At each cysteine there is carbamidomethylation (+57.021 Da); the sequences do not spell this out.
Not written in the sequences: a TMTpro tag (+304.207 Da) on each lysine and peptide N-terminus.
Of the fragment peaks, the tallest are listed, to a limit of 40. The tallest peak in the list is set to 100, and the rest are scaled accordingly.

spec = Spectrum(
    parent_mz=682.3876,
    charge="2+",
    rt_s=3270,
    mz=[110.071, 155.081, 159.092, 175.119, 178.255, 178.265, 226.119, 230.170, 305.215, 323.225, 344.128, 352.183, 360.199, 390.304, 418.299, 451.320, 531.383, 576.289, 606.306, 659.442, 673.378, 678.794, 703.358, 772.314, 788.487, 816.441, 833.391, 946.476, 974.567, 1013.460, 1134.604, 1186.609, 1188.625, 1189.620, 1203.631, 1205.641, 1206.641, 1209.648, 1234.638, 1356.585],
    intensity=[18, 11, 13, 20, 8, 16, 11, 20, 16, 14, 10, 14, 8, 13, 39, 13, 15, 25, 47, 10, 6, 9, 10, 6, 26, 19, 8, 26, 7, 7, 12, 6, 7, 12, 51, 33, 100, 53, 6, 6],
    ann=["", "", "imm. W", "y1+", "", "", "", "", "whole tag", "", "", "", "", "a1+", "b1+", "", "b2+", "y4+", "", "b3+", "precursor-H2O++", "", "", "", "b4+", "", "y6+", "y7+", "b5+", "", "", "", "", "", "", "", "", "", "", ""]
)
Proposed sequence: IIQEWQSR
Certainty: confident
Alternative assignments: -
Formula: C55[13C]7H99N15[15N]2O17 | Monoisotopic mass: 1362.7580 Da | Mass error: +1.9 ppm | Backbone bonds with an ion: 6 of 7 | Residues whose order the peaks leave open: Q6-S7
Probable second peptide in the scan: DADPLVTGAPGAPMDLQCHDANR [z=4] - y3+ 360.20, b3+ 606.31, b4+ 703.36, y6+ 772.31, b5+ 816.44, y8+ 1013.46, y11+ 1356.59

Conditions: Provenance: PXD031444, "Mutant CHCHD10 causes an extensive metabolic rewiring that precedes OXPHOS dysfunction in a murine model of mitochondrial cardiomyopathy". Taxonomy: Mus musculus. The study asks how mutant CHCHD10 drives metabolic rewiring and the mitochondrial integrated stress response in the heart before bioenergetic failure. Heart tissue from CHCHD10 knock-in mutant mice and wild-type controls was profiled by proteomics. Conditions of this sample: material: heart. Protease: trypsin. The peptide ions were fragmented by HCD; the mass spectrometer was Orbitrap Fusion Lumos.